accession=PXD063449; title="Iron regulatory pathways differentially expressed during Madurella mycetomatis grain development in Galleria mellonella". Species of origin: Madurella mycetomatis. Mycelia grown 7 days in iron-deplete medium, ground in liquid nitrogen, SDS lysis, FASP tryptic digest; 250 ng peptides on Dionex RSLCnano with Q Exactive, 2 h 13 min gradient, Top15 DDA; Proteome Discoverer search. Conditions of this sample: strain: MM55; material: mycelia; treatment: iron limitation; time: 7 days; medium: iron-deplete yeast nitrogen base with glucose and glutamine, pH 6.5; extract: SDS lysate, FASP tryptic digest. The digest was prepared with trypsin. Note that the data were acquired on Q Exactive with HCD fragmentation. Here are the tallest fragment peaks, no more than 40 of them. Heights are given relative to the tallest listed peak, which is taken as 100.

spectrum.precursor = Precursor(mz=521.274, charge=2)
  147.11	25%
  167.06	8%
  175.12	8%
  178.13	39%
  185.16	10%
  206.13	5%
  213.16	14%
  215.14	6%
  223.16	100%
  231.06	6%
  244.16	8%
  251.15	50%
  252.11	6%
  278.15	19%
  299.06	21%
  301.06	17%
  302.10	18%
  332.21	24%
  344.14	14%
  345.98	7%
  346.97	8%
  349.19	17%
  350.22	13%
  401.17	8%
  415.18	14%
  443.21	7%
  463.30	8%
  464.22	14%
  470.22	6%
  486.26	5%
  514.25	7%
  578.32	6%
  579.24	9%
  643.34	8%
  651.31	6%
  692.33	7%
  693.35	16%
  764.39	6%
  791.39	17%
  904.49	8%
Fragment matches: {"y1 +K": 147.11, "y2 +M": 278.15, "y3 +A": 349.19, "y4 +D": 464.22, "y5 +D": 579.24, "y6 +L": 692.33, "y7 +V": 791.39, "y8 +I": 904.49, "b2 +HI": 251.15, "b3 +V": 350.22, "b4 +L": 463.30, "b5 +D": 578.32, "b6 +D": 693.35, "b7 +A": 764.39, "b3-H2O": 332.21, "a2": 223.16, "int IV-CO": 185.16, "int IV": 213.16, "int DD": 231.06, "int DDA": 302.10, "int LDD": 344.14, "int LDDA": 415.18, "int VLDD": 443.21}
Proposed sequence: HIVLDDAMK (prob. 0.99)
Modifications: none | Monoisotopic mass: 1040.5325 Da | Cleavages seen: 8 of 8 | Protein match: Trehalose phosphorylase (MMYC01_207158, A0A175W0C2) | Position in protein: 220-228 | Protein's organism: Madurella mycetomatis